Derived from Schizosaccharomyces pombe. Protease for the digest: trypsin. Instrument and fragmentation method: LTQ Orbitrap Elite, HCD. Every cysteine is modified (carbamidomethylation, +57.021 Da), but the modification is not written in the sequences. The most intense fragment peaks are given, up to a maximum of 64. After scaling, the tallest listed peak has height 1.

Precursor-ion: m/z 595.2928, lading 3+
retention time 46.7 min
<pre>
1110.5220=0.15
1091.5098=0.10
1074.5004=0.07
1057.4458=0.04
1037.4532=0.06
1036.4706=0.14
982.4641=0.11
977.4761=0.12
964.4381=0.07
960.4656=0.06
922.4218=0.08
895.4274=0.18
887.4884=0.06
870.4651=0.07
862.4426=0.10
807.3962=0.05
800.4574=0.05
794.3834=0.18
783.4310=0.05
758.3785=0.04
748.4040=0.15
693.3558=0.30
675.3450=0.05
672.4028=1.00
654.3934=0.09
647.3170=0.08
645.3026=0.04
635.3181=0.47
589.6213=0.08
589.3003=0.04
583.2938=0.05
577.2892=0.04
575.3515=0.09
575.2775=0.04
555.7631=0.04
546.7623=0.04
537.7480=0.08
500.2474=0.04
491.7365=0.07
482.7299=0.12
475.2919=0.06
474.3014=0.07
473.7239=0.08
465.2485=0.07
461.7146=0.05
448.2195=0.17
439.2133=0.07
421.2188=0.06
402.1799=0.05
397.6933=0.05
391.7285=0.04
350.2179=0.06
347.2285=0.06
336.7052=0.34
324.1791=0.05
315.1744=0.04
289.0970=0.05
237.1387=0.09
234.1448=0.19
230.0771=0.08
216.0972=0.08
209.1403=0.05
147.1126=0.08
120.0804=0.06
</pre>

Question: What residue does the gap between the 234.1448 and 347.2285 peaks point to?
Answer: Between the peaks lies a gap of 113.0837, matching leucine or isoleucine (L/I), for which the residue mass is 113.0841.

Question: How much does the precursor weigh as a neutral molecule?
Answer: 1782.857 Da. Working: subtract the proton mass 1.00728 from the m/z, then multiply by 3.

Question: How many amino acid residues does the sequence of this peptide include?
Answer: Length: 15 residues.

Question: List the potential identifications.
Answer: HVIDEVNDNICQISK
Confidence in the match: secure, 99%

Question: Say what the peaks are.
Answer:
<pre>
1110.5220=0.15 unassigned
1091.5098=0.10 y9
1074.5004=0.07 y9-NH3
1057.4458=0.04 unassigned
1037.4532=0.06 unassigned
1036.4706=0.14 b9
982.4641=0.11 unassigned
977.4761=0.12 y8
964.4381=0.07 unassigned
960.4656=0.06 unassigned
922.4218=0.08 b8
895.4274=0.18 unassigned
887.4884=0.06 unassigned
870.4651=0.07 unassigned
862.4426=0.10 y7
807.3962=0.05 b7
800.4574=0.05 unassigned
794.3834=0.18 unassigned
783.4310=0.05 unassigned
758.3785=0.04 unassigned
748.4040=0.15 y6
693.3558=0.30 b6
675.3450=0.05 b6-H2O
672.4028=1.00 unassigned
654.3934=0.09 unassigned
647.3170=0.08 unassigned
645.3026=0.04 unassigned
635.3181=0.47 y5
589.6213=0.08 precursor-NH3+++
589.3003=0.04 precursor-H2O+++
583.2938=0.05 unassigned
577.2892=0.04 unassigned
575.3515=0.09 unassigned
575.2775=0.04 b10++
555.7631=0.04 unassigned
546.7623=0.04 unassigned
537.7480=0.08 y9-NH3++
500.2474=0.04 unassigned
491.7365=0.07 unassigned
482.7299=0.12 unassigned
475.2919=0.06 y4
474.3014=0.07 unassigned
473.7239=0.08 unassigned
465.2485=0.07 b4
461.7146=0.05 b8++
448.2195=0.17 unassigned
439.2133=0.07 unassigned
421.2188=0.06 unassigned
402.1799=0.05 int ICQ
397.6933=0.05 unassigned
391.7285=0.04 unassigned
350.2179=0.06 b3
347.2285=0.06 y3
336.7052=0.34 unassigned
324.1791=0.05 unassigned
315.1744=0.04 unassigned
289.0970=0.05 unassigned
237.1387=0.09 b2
234.1448=0.19 y2
230.0771=0.08 unassigned
216.0972=0.08 unassigned
209.1403=0.05 a2
147.1126=0.08 y1
120.0804=0.06 unassigned
</pre>
Likely co-fragmented peptide: TYRPEFTSQPTSLVR [z=3] - b3 421.2188, y4 474.3014, y5 575.3515, b5 647.3170, y6 672.4028, b6 794.3834, y7 800.4574, y8 887.4884, b7 895.4274, b8 982.4641, b9 1110.5220